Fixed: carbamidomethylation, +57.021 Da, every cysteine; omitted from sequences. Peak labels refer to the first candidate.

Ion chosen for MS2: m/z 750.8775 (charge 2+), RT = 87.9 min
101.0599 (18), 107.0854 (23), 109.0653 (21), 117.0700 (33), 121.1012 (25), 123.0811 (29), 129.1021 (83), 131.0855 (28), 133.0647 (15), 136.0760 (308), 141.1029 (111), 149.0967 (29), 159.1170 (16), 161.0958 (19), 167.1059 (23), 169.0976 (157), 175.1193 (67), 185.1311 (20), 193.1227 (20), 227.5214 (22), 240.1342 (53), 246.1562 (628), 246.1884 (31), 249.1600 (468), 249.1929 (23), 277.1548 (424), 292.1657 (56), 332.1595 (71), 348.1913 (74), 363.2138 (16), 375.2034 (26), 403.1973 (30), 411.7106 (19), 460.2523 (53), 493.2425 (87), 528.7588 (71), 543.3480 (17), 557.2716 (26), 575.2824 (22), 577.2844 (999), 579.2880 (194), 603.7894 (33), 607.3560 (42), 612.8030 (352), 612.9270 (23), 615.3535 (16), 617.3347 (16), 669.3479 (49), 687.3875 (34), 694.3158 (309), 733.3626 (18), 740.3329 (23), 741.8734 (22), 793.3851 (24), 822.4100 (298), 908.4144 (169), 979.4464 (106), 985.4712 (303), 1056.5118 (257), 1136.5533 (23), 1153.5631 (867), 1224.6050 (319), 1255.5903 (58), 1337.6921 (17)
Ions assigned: 175.1193 (y1), 246.1562 (y2), 579.2880 (y5), 694.3158 (y6), 822.4100 (y7), 411.7106 (y7++), 985.4712 (y8), 493.2425 (y8++), 1056.5118 (y9), 528.7588 (y9++), 1153.5631 (y10), 577.2844 (y10++), 1224.6050 (y11), 612.8030 (y11++), 1337.6921 (y12), 669.3479 (y12++), 277.1548 (b2), 348.1913 (b3), 1255.5903 (b11), 403.1973 (y7-NH3++), 249.1600 (a2), 741.8734 (parent-H2O++), 141.1029 (internal-AP-CO), 169.0976 (internal-AP), 240.1342 (internal-APA), 292.1657 (internal-YK), 332.1595 (internal-PAY), 460.2523 (internal-PAYK), 575.2824 (internal-PAYKD), 136.0760 (Y immonium)
Sequence: YLAPAYKDFADAR (confidence 0.99)
Mods: none | Formula: C70H101N17O20 | Mass error: -0.3 ppm | Share of listed intensity explained: 86% | Protein's organism: Saccharomyces cerevisiae | Measured neutral mass: 1499.740 Da

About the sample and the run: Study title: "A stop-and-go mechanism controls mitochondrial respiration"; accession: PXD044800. The sample was sourced from Saccharomyces cerevisiae. Sample details: material: mitochondria. Protease for the digest: trypsin. What were the spectra measured on? Orbitrap Exploris 480.